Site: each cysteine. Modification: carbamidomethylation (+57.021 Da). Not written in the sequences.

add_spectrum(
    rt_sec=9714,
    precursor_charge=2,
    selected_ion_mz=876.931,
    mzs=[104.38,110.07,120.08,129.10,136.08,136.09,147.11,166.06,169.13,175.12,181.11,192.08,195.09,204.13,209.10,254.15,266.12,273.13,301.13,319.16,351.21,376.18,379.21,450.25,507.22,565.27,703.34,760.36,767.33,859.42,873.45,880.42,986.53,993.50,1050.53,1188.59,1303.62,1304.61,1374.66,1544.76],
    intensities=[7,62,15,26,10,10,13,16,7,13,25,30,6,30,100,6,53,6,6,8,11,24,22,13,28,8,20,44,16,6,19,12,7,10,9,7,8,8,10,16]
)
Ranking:
1) AHGLADSDILGPVMGDGK, 0.99
Molecular formula: C74H121N21O26S
Theoretical neutral mass: 1751.8512 Da
Source protein: Isoleucine--tRNA ligase (ileS, Q7WKD5)
Precursor neutral mass: 1751.847 Da
Ion assignments:
147.11 → y1
204.13 → y2
319.16 → y3
376.18 → y4
507.22 → y5
703.34 → y7
760.36 → y8
873.45 → y9
986.53 → y10
1188.59 → y12
1303.62 → y13
1374.66 → y14
1544.76 → y16
209.10 → b2
266.12 → b3
379.21 → b4
450.25 → b5
565.27 → b6
767.33 → b8
880.42 → b9
993.50 → b10
1050.53 → b11
129.10 → y1-H2O
181.11 → a2
351.21 → a4
195.09 → internal HG
254.15 → internal GPV
110.07 → Imm-H
1304.61 → y13 13C

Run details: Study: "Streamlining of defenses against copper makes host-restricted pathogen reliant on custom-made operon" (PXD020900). The sample derives from Bordetella bronchiseptica. Conditions of this sample: material: cells; medium: Stainer-Scholte medium. Digestion protease: trypsin. Mass spectrometer: Q Exactive.